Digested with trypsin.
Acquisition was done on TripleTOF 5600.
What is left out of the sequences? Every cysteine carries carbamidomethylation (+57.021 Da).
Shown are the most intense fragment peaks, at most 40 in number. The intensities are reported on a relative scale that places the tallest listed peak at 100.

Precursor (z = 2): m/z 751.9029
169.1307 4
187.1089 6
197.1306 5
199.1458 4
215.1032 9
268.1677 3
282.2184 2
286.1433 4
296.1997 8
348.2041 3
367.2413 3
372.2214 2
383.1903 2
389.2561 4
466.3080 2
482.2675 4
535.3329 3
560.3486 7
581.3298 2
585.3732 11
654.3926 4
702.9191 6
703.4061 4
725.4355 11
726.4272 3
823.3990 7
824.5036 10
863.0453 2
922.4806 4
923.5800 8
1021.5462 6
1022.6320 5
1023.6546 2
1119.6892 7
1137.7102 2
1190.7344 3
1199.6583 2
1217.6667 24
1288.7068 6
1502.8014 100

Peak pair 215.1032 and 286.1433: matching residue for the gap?
The distance between the peaks is 71.0401, which fits the residue mass of alanine (A), 71.0371.

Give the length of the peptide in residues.
Number of residues: 14.

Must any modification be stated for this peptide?
Yes, phosphorylation on S9.

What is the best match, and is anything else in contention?
DVAPVVVAS(ph)PVNKK - almost certain, 99%

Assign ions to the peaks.
| m/z | ion |
|---|---|
| 389.2561 | y(3) |
| 585.3732 | y(5) |
| 823.3990 | y(7) |
| 922.4806 | y(8) |
| 1021.5462 | y(9) |
| 1217.6667 | y(11) |
| 1288.7068 | y(12) |
| 215.1032 | b(2) |
| 286.1433 | b(3) |
| 383.1903 | b(4) |
| 482.2675 | b(5) |
| 581.3298 | b(6) |
| 372.2214 | y(3)-NH3 |
| 654.3926 | y(6)-H3PO4 |
| 725.4355 | y(7)-H3PO4 |
| 824.5036 | y(8)-H3PO4 |
| 923.5800 | y(9)-H3PO4 |
| 1022.6320 | y(10)-H3PO4 |
| 1119.6892 | y(11)-H3PO4 |
| 1199.6583 | y(11)-H2O |
| 560.3486 | y(11)-H3PO4 2+ |
| 1190.7344 | y(12)-H3PO4 |
| 187.1089 | a(2) |
| 702.9191 | p-H3PO4 2+ |
| 1502.8014 | p |
| 197.1306 | int. PV |
| 199.1458 | int. VV |
| 268.1677 | int. VAP |
| 296.1997 | int. PVV |

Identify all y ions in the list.
y3, y5, y7, y8, y9, y11 and y12.

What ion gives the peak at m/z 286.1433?
At m/z 286.1433: b(3), corresponding to the first 3 residues (DVA), charge 1+.

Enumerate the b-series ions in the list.
b2, b3, b4, b5 and b6.